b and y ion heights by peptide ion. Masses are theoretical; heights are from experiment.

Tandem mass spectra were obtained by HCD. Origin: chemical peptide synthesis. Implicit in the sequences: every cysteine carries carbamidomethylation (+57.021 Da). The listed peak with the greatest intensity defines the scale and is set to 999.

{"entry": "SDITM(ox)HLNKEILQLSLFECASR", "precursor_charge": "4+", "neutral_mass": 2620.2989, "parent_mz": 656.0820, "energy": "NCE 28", "ions": [[175.119, 120, "y1"], [203.066, 142, "b2"], [247.113, 54, "y4²⁺"], [262.151, 143, "y2"], [333.188, 182, "y3"], [385.169, 203, "y6²⁺"], [441.711, 50, "y7²⁺"], [493.219, 673, "y4"], [593.282, 84, "b10²⁺"], [622.261, 761, "y5"], [649.824, 148, "b11²⁺"], [706.366, 147, "b12²⁺"], [769.330, 999, "y6"], [770.395, 310, "b13²⁺"], [814.376, 76, "b7"], [826.937, 166, "b14²⁺"], [845.430, 64, "y21³⁺"], [870.453, 167, "b15²⁺"], [882.414, 320, "y7"], [928.419, 75, "b8"], [969.446, 193, "y8"], [1082.530, 63, "y9"]]}

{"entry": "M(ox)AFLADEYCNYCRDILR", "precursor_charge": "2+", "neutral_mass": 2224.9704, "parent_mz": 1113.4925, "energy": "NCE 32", "ions": [[175.119, 253, "y1"], [219.080, 53, "b2"], [288.203, 27, "y2"], [366.148, 99, "b3"], [401.287, 283, "y3"], [516.314, 56, "y4"], [635.295, 23, "y9²⁺"], [716.827, 231, "y10²⁺"], [781.348, 999, "y11²⁺"], [838.861, 53, "y12²⁺"], [874.380, 49, "y13²⁺"], [930.922, 45, "y14²⁺"], [1004.456, 55, "y15²⁺"], [1039.975, 163, "y16²⁺"], [1676.716, 24, "y12"], [1825.698, 21, "b14"]]}

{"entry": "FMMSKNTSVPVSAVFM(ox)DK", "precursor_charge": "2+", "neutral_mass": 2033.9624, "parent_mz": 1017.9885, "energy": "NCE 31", "ions": [[147.113, 34, "y1"], [262.140, 73, "y2"], [279.116, 288, "b2"], [409.175, 104, "y3"], [410.157, 92, "b3"], [497.189, 100, "b4"], [556.244, 249, "y4"], [625.284, 80, "b5"], [655.312, 92, "y5"], [655.318, 92, "b12²⁺"], [726.349, 30, "y6"], [739.327, 134, "b6"], [769.898, 26, "y14²⁺"], [813.381, 169, "y7"], [840.374, 108, "b7"], [927.406, 28, "b8"], [1009.502, 999, "y9"], [1026.475, 213, "b9"], [1108.571, 97, "y10"], [1195.603, 89, "y11"], [1296.650, 79, "y12"], [1410.693, 153, "y13"]]}

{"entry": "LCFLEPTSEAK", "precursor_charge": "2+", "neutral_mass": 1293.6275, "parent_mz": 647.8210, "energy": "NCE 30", "ions": [[147.113, 25, "y1"], [218.150, 64, "y2"], [274.122, 694, "b2"], [316.666, 5, "y6²⁺"], [347.193, 23, "y3"], [421.190, 345, "b3"], [434.225, 81, "y4"], [511.264, 4, "y9²⁺"], [534.274, 31, "b4"], [535.272, 36, "y5"], [591.279, 73, "y10²⁺"], [632.325, 964, "y6"], [663.317, 22, "b5"], [761.368, 391, "y7"], [874.452, 510, "y8"], [1021.520, 999, "y9"], [1077.492, 4, "b9"], [1181.551, 71, "y10"]]}

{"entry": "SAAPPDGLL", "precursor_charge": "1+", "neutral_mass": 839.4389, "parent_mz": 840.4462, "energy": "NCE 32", "ions": [[132.102, 2, "y1"], [159.076, 9, "b2"], [230.114, 25, "b3"], [245.186, 2, "y2"], [327.166, 20, "b4"], [424.219, 5, "b5"], [514.287, 94, "y5"], [596.267, 19, "b7"], [611.340, 999, "y6"], [682.377, 43, "y7"], [709.352, 39, "b8"]]}